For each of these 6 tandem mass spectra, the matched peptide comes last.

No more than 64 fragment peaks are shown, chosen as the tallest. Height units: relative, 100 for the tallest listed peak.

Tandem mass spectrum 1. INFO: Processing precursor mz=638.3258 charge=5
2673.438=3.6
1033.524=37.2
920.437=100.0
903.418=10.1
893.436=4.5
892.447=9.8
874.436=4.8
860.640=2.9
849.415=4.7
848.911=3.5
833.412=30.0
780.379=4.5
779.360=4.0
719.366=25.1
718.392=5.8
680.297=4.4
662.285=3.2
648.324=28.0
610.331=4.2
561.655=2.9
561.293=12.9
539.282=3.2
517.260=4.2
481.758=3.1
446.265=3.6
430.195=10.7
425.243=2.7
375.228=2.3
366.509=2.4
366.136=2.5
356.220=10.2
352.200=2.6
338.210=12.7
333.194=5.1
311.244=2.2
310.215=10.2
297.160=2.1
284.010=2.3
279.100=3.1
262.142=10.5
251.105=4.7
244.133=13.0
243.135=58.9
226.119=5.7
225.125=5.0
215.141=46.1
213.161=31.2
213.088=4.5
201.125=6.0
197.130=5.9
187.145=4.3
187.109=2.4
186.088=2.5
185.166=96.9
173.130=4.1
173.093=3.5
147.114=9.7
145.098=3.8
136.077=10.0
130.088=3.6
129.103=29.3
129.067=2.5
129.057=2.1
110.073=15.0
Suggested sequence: SLIINTFYSNEEIFLQELISNASDALDK (0.90)
Annotation:
2673.438=3.6 [?]
1033.524=37.2 [y10]
920.437=100.0 [y9]
903.418=10.1 [y9-17]
893.436=4.5 [?]
892.447=9.8 [?]
874.436=4.8 [?]
860.640=2.9 [?]
849.415=4.7 [?]
848.911=3.5 [?]
833.412=30.0 [y8]
780.379=4.5 [?]
779.360=4.0 [?]
719.366=25.1 [y7]
718.392=5.8 [?]
680.297=4.4 [?]
662.285=3.2 [?]
648.324=28.0 [y6]
610.331=4.2 [?]
561.655=2.9 [?]
561.293=12.9 [y5]
539.282=3.2 [?]
517.260=4.2 [y10^2]
481.758=3.1 [?]
446.265=3.6 [y4]
430.195=10.7 [?]
425.243=2.7 [?]
375.228=2.3 [y3]
366.509=2.4 [?]
366.136=2.5 [?]
356.220=10.2 [internal ELI]
352.200=2.6 [?]
338.210=12.7 [internal ELI-18]
333.194=5.1 [?]
311.244=2.2 [?]
310.215=10.2 [?]
297.160=2.1 [?]
284.010=2.3 [?]
279.100=3.1 [?]
262.142=10.5 [y2]
251.105=4.7 [internal YS]
244.133=13.0 [y2-18]
243.135=58.9 [internal EI]
226.119=5.7 [?]
225.125=5.0 [internal EI-18]
215.141=46.1 [internal EI-28]
213.161=31.2 [?]
213.088=4.5 [?]
201.125=6.0 [b2]
197.130=5.9 [?]
187.145=4.3 [?]
187.109=2.4 [?]
186.088=2.5 [internal NA]
185.166=96.9 [?]
173.130=4.1 [a2]
173.093=3.5 [?]
147.114=9.7 [y1]
145.098=3.8 [?]
136.077=10.0 [imm Y]
130.088=3.6 [y1-17]
129.103=29.3 [y1-18]
129.067=2.5 [?]
129.057=2.1 [?]
110.073=15.0 [?]

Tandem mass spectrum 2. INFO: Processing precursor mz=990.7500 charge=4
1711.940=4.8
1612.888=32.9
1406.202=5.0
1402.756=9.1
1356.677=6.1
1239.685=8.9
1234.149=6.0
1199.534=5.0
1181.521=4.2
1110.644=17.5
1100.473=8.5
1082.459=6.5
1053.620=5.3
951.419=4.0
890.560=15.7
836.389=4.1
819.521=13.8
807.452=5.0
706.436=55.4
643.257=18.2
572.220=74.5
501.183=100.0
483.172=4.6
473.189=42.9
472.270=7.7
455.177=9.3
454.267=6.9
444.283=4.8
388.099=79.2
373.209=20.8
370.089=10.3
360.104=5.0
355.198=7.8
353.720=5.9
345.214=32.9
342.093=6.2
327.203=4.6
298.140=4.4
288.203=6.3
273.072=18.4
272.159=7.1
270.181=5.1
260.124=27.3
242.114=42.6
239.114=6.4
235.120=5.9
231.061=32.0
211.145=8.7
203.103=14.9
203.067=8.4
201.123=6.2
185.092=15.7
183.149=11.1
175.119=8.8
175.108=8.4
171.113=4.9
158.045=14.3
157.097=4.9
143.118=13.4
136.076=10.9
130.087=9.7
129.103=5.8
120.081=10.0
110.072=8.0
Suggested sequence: (+42.01)-SLYASGRTTGIVMDSGDGVTHTVPIYEGYALPHAILR (0.90)
Annotation:
1711.940=4.8 [y15]
1612.888=32.9 [y14]
1406.202=5.0 [y26^2]
1402.756=9.1 [y12]
1356.677=6.1 [y25^2]
1239.685=8.9 [y11]
1234.149=6.0 [?]
1199.534=5.0 [?]
1181.521=4.2 [?]
1110.644=17.5 [y10]
1100.473=8.5 [?]
1082.459=6.5 [?]
1053.620=5.3 [y9]
951.419=4.0 [?]
890.560=15.7 [y8]
836.389=4.1 [?]
819.521=13.8 [y7]
807.452=5.0 [?]
706.436=55.4 [y6]
643.257=18.2 [?]
572.220=74.5 [?]
501.183=100.0 [?]
483.172=4.6 [?]
473.189=42.9 [?]
472.270=7.7 [?]
455.177=9.3 [?]
454.267=6.9 [?]
444.283=4.8 [?]
388.099=79.2 [?]
373.209=20.8 [internal TTGI]
370.089=10.3 [?]
360.104=5.0 [?]
355.198=7.8 [?]
353.720=5.9 [y6^2]
345.214=32.9 [?]
342.093=6.2 [?]
327.203=4.6 [?]
298.140=4.4 [?]
288.203=6.3 [y2]
273.072=18.4 [?]
272.159=7.1 [internal TGI]
270.181=5.1 [internal GIV]
260.124=27.3 [internal TTG]
242.114=42.6 [internal TTG-18]
239.114=6.4 [?]
235.120=5.9 [?]
231.061=32.0 [?]
211.145=8.7 [?]
203.103=14.9 [?]
203.067=8.4 [?]
201.123=6.2 [?]
185.092=15.7 [?]
183.149=11.1 [?]
175.119=8.8 [y1]
175.108=8.4 [?]
171.113=4.9 [?]
158.045=14.3 [?]
157.097=4.9 [?]
143.118=13.4 [?]
136.076=10.9 [imm Y]
130.087=9.7 [?]
129.103=5.8 [?]
120.081=10.0 [?]
110.072=8.0 [imm H]

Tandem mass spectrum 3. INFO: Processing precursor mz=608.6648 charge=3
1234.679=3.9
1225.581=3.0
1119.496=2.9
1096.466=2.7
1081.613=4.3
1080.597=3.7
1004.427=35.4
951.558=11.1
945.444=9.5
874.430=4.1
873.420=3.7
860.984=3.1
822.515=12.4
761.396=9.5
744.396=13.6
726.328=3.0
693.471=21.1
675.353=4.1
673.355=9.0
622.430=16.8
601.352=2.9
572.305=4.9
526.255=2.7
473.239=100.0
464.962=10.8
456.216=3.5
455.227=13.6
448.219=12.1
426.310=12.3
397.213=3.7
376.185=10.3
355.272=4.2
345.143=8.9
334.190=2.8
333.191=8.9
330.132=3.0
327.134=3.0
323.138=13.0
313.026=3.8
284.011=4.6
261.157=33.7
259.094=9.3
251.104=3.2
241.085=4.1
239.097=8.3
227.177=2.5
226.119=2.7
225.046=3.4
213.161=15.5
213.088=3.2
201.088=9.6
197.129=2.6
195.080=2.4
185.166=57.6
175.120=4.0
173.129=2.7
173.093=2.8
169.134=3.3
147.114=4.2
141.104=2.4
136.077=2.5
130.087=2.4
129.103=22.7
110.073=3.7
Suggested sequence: KLIAPVAEEEATVPN(+0.98)NK (0.95); or KLIAPVAEEEATVPNN(+0.98)K (0.05)
Same sequence; the site is what is uncertain.
Annotation (top candidate):
1234.679=3.9 [b12-18]
1225.581=3.0 [?]
1119.496=2.9 [?]
1096.466=2.7 [?]
1081.613=4.3 [?]
1080.597=3.7 [b10]
1004.427=35.4 [?]
951.558=11.1 [b9]
945.444=9.5 [?]
874.430=4.1 [?]
873.420=3.7 [?]
860.984=3.1 [?]
822.515=12.4 [b8]
761.396=9.5 [?]
744.396=13.6 [y7]
726.328=3.0 [?]
693.471=21.1 [b7]
675.353=4.1 [?]
673.355=9.0 [y6]
622.430=16.8 [b6]
601.352=2.9 [?]
572.305=4.9 [y5]
526.255=2.7 [internal PVAEE]
473.239=100.0 [y4]
464.962=10.8 [?]
456.216=3.5 [y4-17]
455.227=13.6 [y4-18]
448.219=12.1 [?]
426.310=12.3 [b4]
397.213=3.7 [internal PVAE]
376.185=10.3 [y3]
355.272=4.2 [b3]
345.143=8.9 [?]
334.190=2.8 [?]
333.191=8.9 [?]
330.132=3.0 [internal AEE]
327.134=3.0 [internal PN(+0.98)N]
323.138=13.0 [?]
313.026=3.8 [?]
284.011=4.6 [?]
261.157=33.7 [y2]
259.094=9.3 [internal EE]
251.104=3.2 [?]
241.085=4.1 [internal EE-18]
239.097=8.3 [?]
227.177=2.5 [internal LI]
226.119=2.7 [?]
225.046=3.4 [?]
213.161=15.5 [?]
213.088=3.2 [internal PN(+0.98)]
201.088=9.6 [internal AE]
197.129=2.6 [internal PV]
195.080=2.4 [?]
185.166=57.6 [?]
175.120=4.0 [?]
173.129=2.7 [?]
173.093=2.8 [internal AT]
169.134=3.3 [b3-18^2]
147.114=4.2 [y1]
141.104=2.4 [?]
136.077=2.5 [?]
130.087=2.4 [y1-17]
129.103=22.7 [y1-18]
110.073=3.7 [?]

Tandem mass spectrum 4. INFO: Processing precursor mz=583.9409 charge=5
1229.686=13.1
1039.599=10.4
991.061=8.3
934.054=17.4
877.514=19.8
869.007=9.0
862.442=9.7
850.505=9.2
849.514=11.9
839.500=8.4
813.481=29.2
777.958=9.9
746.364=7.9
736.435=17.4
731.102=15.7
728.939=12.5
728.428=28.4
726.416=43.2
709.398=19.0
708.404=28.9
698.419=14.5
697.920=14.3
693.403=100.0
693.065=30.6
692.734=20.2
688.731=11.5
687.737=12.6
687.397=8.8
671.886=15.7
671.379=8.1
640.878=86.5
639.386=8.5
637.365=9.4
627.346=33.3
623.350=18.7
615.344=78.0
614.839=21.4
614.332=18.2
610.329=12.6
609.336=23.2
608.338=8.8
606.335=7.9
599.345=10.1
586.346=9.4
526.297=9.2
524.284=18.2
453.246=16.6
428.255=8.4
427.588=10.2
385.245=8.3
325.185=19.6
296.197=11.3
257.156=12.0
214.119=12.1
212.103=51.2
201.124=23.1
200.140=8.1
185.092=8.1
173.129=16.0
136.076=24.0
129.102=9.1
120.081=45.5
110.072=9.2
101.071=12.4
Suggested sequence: VTIAQGGVLPNIQAVLLPKKTESHHHK (0.90)
Annotation:
1229.686=13.1 [?]
1039.599=10.4 [?]
991.061=8.3 [?]
934.054=17.4 [?]
877.514=19.8 [?]
869.007=9.0 [?]
862.442=9.7 [?]
850.505=9.2 [?]
849.514=11.9 [?]
839.500=8.4 [b9]
813.481=29.2 [?]
777.958=9.9 [?]
746.364=7.9 [?]
736.435=17.4 [?]
731.102=15.7 [?]
728.939=12.5 [?]
728.428=28.4 [?]
726.416=43.2 [b8]
709.398=19.0 [b8-17]
708.404=28.9 [b8-18]
698.419=14.5 [a8]
697.920=14.3 [?]
693.403=100.0 [?]
693.065=30.6 [y18^3]
692.734=20.2 [?]
688.731=11.5 [?]
687.737=12.6 [?]
687.397=8.8 [?]
671.886=15.7 [?]
671.379=8.1 [y11^2]
640.878=86.5 [?]
639.386=8.5 [?]
637.365=9.4 [?]
627.346=33.3 [b7]
623.350=18.7 [internal PNIQAV]
615.344=78.0 [?]
614.839=21.4 [y10^2]
614.332=18.2 [?]
610.329=12.6 [?]
609.336=23.2 [b7-18]
608.338=8.8 [?]
606.335=7.9 [?]
599.345=10.1 [?]
586.346=9.4 [?]
526.297=9.2 [?]
524.284=18.2 [internal PNIQA]
453.246=16.6 [internal PNIQ]
428.255=8.4 [?]
427.588=10.2 [?]
385.245=8.3 [b4]
325.185=19.6 [internal LPN]
296.197=11.3 [b3-18]
257.156=12.0 [?]
214.119=12.1 [internal GGV]
212.103=51.2 [?]
201.124=23.1 [b2]
200.140=8.1 [?]
185.092=8.1 [?]
173.129=16.0 [a2]
136.076=24.0 [?]
129.102=9.1 [y1-18]
120.081=45.5 [?]
110.072=9.2 [imm H]
101.071=12.4 [imm Q]

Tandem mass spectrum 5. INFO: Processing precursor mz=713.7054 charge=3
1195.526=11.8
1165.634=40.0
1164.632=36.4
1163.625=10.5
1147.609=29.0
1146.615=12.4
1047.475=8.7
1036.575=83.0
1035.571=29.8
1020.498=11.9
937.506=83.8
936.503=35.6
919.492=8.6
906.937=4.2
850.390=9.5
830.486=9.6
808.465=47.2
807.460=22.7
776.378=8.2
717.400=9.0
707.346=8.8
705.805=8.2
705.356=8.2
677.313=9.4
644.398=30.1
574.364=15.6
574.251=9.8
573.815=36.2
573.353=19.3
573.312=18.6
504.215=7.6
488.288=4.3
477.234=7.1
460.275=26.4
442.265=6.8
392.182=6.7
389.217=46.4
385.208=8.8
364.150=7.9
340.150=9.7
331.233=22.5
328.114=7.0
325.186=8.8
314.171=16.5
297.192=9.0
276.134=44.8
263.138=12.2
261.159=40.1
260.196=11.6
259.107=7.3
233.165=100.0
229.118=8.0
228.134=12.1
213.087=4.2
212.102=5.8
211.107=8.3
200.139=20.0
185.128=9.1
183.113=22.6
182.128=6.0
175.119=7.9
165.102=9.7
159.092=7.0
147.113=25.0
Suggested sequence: (+42.01)-FSPEGRLFQVEYAIEAIK (0.99)
Annotation:
1195.526=11.8 [?]
1165.634=40.0 [?]
1164.632=36.4 [?]
1163.625=10.5 [y10]
1147.609=29.0 [?]
1146.615=12.4 [?]
1047.475=8.7 [?]
1036.575=83.0 [?]
1035.571=29.8 [y9]
1020.498=11.9 [?]
937.506=83.8 [?]
936.503=35.6 [y8]
919.492=8.6 [?]
906.937=4.2 [?]
850.390=9.5 [?]
830.486=9.6 [?]
808.465=47.2 [?]
807.460=22.7 [y7]
776.378=8.2 [?]
717.400=9.0 [?]
707.346=8.8 [?]
705.805=8.2 [?]
705.356=8.2 [?]
677.313=9.4 [?]
644.398=30.1 [y6]
574.364=15.6 [?]
574.251=9.8 [?]
573.815=36.2 [?]
573.353=19.3 [y5]
573.312=18.6 [y10-18^2]
504.215=7.6 [?]
488.288=4.3 [internal LFQV]
477.234=7.1 [internal EYAI]
460.275=26.4 [y4]
442.265=6.8 [y4-18]
392.182=6.7 [internal VEY]
389.217=46.4 [internal LFQ]
385.208=8.8 [internal AIEA]
364.150=7.9 [internal EYA]
340.150=9.7 [?]
331.233=22.5 [y3]
328.114=7.0 [?]
325.186=8.8 [?]
314.171=16.5 [internal AIE]
297.192=9.0 [?]
276.134=44.8 [?]
263.138=12.2 [?]
261.159=40.1 [?]
260.196=11.6 [y2]
259.107=7.3 [b2-18]
233.165=100.0 [?]
229.118=8.0 [?]
228.134=12.1 [?]
213.087=4.2 [?]
212.102=5.8 [?]
211.107=8.3 [?]
200.139=20.0 [?]
185.128=9.1 [?]
183.113=22.6 [?]
182.128=6.0 [?]
175.119=7.9 [?]
165.102=9.7 [?]
159.092=7.0 [?]
147.113=25.0 [y1]

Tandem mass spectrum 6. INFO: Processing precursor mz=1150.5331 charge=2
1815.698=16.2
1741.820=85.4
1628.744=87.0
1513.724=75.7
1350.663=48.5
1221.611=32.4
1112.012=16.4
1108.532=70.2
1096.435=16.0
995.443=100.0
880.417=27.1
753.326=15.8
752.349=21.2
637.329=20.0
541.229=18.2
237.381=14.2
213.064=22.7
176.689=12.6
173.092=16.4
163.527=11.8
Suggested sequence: AEDGSVIDYELIDQDARDLY (0.99)
Annotation:
1815.698=16.2 [?]
1741.820=85.4 [y14]
1628.744=87.0 [y13]
1513.724=75.7 [y12]
1350.663=48.5 [y11]
1221.611=32.4 [y10]
1112.012=16.4 [?]
1108.532=70.2 [y9]
1096.435=16.0 [?]
995.443=100.0 [y8]
880.417=27.1 [y7]
753.326=15.8 [?]
752.349=21.2 [y6]
637.329=20.0 [y5]
541.229=18.2 [b6-18]
237.381=14.2 [?]
213.064=22.7 [?]
176.689=12.6 [?]
173.092=16.4 [a2]
163.527=11.8 [?]

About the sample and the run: The sample is from Homo sapiens. Acquired with HCD fragmentation.